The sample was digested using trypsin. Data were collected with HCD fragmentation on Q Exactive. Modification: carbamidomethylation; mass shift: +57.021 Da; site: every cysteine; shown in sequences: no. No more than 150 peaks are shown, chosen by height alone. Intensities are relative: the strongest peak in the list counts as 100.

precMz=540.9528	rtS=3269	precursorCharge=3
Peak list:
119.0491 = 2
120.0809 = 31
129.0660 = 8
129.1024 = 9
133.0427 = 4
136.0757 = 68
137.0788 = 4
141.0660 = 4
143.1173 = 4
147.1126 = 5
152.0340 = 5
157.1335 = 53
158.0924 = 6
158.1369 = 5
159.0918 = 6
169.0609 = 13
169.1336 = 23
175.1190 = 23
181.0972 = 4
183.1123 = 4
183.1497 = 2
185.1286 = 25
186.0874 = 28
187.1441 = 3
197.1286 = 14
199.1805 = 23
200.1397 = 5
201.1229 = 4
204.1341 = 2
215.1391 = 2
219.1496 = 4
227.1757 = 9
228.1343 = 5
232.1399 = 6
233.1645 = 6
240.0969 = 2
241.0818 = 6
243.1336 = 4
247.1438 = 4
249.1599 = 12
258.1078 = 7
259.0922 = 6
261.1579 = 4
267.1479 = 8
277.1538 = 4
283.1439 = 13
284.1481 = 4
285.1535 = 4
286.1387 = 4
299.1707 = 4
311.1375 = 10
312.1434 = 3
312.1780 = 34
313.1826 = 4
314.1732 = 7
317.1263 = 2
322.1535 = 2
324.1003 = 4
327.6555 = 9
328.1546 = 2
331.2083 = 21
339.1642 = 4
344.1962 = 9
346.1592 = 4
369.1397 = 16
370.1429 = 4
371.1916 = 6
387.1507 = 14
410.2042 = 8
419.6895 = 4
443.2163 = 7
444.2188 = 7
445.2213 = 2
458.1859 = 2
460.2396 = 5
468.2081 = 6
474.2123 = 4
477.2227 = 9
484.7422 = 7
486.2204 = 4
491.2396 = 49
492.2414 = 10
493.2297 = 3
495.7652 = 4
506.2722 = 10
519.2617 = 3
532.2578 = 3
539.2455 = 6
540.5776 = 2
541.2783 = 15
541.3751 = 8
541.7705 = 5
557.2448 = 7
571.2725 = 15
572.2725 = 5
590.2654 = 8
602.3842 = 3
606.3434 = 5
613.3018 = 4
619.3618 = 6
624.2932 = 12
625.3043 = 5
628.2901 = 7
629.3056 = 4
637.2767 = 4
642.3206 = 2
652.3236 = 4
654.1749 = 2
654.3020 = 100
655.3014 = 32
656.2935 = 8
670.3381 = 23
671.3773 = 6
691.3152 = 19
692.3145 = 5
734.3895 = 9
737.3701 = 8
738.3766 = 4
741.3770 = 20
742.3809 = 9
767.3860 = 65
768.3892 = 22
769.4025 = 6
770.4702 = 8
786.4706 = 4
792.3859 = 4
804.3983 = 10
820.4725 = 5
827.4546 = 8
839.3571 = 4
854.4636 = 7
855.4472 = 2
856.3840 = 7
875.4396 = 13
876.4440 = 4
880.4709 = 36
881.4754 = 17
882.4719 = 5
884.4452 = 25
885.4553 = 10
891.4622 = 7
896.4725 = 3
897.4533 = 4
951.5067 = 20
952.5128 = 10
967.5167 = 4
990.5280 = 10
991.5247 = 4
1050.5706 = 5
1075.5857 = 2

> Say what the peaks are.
[(133.0427, "C(cam) immonium"), (136.0757, "Y immonium"), (137.0788, "Y immonium isotope"), (157.1335, "a2+"), (158.0924, "y1-NH3+"), (158.1369, "a2+ isotope"), (175.1190, "y1+"), (185.1286, "b2+"), (199.1805, "int. II-CO"), (200.1397, "int. QV-CO"), (215.1391, "int. IE-CO"), (227.1757, "int. II"), (228.1343, "int. QV"), (240.0969, "int. EQ-H2O"), (241.0818, "int. EE-H2O"), (243.1336, "int. IE"), (249.1599, "int. IY-CO"), (258.1078, "int. EQ"), (259.0922, "int. EE"), (277.1538, "int. IY"), (299.1707, "int. QVA"), (314.1732, "b3+"), (317.1263, "int. CGV"), (324.1003, "int. YC"), (327.6555, "y5++"), (328.1546, "y5++ isotope"), (331.2083, "y3+"), (369.1397, "int. EEQ-H2O"), (370.1429, "int. EEQ-H2O isotope"), (387.1507, "int. EEQ"), (443.2163, "b4+"), (474.2123, "y4-NH3+"), (486.2204, "int. EEQV"), (491.2396, "y4+"), (492.2414, "y4+ isotope"), (571.2725, "b5+"), (572.2725, "b5+ isotope"), (637.2767, "y5-NH3+"), (652.3236, "b6-H2O+"), (654.3020, "y5+"), (655.3014, "y5+ isotope"), (670.3381, "b6+"), (741.3770, "b7+"), (742.3809, "b7+ isotope"), (767.3860, "y6+"), (768.3892, "y6+ isotope"), (854.4636, "b8+"), (880.4709, "y7+"), (881.4754, "y7+ isotope"), (882.4719, "y7+ 2nd isotope"), (951.5067, "y8+"), (952.5128, "y8+ isotope"), (1050.5706, "y9+")]

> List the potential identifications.
AIEEQVAIIYCGVR - near certain, 99%

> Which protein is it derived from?
ATP synthase subunit alpha (PSYICH_LOCUS15136, A0A9P0DC57), residues 478 to 491.

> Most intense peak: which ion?
Assignment for m/z 654.3020: y5+, i.e. the last 5 residues (YCGVR), charge 1+.

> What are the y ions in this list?
y1, y3, y4, y5, y6, y7, y8 and y9.

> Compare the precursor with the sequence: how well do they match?
The calculated m/z equals 540.9520; accordingly, the error equals +1.5 ppm.